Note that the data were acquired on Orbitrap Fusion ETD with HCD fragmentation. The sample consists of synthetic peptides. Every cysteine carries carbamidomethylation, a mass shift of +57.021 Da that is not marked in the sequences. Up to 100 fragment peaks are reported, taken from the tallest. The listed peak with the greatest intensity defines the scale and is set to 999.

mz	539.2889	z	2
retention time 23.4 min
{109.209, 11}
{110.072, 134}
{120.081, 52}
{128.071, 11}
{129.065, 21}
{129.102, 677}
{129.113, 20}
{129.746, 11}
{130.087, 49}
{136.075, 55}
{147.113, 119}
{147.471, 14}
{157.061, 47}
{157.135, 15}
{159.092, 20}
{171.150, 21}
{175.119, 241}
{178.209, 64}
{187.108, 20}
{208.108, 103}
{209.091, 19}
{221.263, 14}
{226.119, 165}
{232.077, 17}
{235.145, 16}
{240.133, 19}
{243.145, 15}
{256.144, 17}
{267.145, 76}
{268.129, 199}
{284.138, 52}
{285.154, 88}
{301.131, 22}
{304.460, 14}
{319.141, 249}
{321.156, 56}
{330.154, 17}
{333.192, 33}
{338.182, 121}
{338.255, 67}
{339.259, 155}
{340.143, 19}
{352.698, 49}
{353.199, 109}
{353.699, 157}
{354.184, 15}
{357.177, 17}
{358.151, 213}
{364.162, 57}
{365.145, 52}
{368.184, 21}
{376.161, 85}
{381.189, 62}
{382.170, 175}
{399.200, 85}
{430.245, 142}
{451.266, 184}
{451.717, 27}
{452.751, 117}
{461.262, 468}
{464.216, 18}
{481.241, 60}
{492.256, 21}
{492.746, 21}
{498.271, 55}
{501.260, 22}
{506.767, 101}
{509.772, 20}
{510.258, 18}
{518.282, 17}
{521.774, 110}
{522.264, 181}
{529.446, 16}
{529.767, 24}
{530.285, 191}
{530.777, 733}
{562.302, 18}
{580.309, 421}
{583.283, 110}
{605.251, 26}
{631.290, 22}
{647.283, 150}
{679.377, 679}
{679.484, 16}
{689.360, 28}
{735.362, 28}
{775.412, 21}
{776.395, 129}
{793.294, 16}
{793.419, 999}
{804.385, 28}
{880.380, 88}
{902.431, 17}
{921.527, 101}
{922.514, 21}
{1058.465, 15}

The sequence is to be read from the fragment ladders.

Precursor: m/z 539.2889; charge: 2+; neutral mass: 1076.563 Da.

The y series is read from the C-terminus and starts from water plus a proton (19.018):
y1 175.119: +156.101 = R
y2 338.182: +163.063 = Y
y3 451.266: +113.084 = L/I
y4 580.309: +129.043 = E
y5 679.377: +99.068 = V
y6 793.419: +114.042 = N
Spacing between the final y ion and MH+: 284.15 = a gap, perhaps Q + R

b series, N-terminal residue first, counted from a proton (1.007):
b1 157.061: +156.054 = N with the terminal +42.01
b2 285.154: +128.093 = K
b3 399.200: +114.046 = N
b4 498.271: +99.071 = V

Matched peptide: [Acetyl]-NKNVEIYR. Calculated mass: 1076.561 Da. The mass differences alone cannot distinguish L from I.

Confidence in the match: strong, 90%
Fragment annotation: y1 175.119 | y2 338.182 | y3 451.266 | y4 580.309 | y5 679.377 | y6 793.419 | y7++ 461.262 | b1 157.061 | b2 285.154 | b3 399.200 | b4 498.271 | y2-NH3 321.156 | y4-H2O 562.302 | y6-H2O 775.412 | y6-NH3 776.395 | y7-NH3++ 452.751 | b2-H2O 267.145 | b2-NH3 268.129 | b3-H2O 381.189 | b3-NH3 382.170 | b4-NH3 481.241 | a1 129.065 | parent-H2O++ 530.285 | parent-NH3++ 530.777 | internal KN 243.145 | imm. R 129.113 | imm. Y 136.075